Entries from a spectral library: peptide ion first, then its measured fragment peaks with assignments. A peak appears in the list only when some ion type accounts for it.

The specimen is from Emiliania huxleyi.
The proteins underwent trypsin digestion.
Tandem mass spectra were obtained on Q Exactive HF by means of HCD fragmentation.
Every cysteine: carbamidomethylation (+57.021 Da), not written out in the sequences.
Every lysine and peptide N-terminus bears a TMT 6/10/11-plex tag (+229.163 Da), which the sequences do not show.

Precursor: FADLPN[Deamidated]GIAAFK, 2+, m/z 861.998
120.081 10 Imm-F
183.150 5 int LP-CO
211.144 2 int LP
213.087 2 int PN[Deamidated]
230.171 83 tag ion
242.150 2 int GIA
270.109 4 int PN[Deamidated]G
349.244 13 a1
376.276 26 y1
377.239 24 b1
420.281 6 a2
448.276 15 b2
523.344 15 y2
563.303 100 b3
594.382 10 y3
648.392 2 y4-NH3
665.419 8 y4
676.387 10 b4
835.525 17 y6
888.467 6 b6
945.490 2 b7
950.551 7 y7
1047.605 5 y8
Match probability: 0.99